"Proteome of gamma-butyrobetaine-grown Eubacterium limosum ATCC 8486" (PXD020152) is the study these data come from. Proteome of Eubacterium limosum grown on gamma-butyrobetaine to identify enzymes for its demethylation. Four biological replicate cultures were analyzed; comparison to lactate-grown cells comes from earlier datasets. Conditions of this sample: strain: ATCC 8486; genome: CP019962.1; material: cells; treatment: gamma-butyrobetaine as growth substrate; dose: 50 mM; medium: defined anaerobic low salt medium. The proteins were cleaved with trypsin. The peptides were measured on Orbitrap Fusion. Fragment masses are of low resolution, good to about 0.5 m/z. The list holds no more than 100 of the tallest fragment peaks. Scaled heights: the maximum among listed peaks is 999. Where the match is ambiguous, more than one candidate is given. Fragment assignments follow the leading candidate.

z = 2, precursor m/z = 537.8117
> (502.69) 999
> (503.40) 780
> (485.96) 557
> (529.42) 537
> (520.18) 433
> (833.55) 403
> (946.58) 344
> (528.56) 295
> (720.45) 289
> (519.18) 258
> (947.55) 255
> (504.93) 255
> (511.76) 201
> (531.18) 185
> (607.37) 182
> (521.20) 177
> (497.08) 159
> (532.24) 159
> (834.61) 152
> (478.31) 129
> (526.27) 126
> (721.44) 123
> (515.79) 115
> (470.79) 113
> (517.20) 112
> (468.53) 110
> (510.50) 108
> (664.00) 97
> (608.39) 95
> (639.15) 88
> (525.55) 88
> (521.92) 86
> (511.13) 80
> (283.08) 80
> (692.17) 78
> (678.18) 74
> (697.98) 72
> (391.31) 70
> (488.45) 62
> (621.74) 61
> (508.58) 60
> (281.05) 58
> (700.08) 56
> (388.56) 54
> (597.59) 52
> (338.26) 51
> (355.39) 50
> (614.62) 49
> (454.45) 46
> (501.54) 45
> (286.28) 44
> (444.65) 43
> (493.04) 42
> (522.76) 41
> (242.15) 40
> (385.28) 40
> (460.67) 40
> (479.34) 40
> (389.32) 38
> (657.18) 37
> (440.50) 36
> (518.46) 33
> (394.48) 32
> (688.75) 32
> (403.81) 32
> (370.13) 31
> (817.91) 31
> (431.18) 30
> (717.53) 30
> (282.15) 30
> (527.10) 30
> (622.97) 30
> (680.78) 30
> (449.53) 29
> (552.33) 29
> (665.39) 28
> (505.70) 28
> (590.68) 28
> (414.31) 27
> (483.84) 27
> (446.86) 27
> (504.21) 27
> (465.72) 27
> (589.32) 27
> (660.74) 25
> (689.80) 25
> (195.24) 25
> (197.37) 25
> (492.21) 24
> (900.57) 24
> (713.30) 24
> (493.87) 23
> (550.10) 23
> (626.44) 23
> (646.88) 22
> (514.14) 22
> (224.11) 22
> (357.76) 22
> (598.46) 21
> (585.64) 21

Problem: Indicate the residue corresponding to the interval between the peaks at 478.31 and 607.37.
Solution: A residue mass of 129.04, that of glutamate (E), matches the observed gap of 129.06.

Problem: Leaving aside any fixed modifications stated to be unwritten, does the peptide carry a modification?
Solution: No, nothing to report.

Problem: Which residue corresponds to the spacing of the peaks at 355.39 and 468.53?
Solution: The step is 113.14; leucine or isoleucine (L/I) has residue mass 113.08 and matches it.

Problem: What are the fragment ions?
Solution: 391.31 [y3+], 478.31 [y4+], 607.37 [y5+], 720.45 [y6+], 833.55 [y7+], 946.58 [y8+], 355.39 [b3+], 468.53 [b4+], 900.57 [b8+], 589.32 [y5-H2O+], 338.26 [b3-NH3+], 479.34 [y4+ 13C], 608.39 [y5+ 13C], 721.44 [y6+ 13C], 834.61 [y7+ 13C], 947.55 [y8+ 13C]

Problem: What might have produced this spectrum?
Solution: KLLLESSER
Confidence: confident, 99%

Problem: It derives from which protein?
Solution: Beta sliding clamp (dnaN, A0ABT5UTR5), residues 261 to 269 (other genes whose proteins hold it: 1).

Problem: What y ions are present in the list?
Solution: y3, y4, y5, y6, y7 and y8.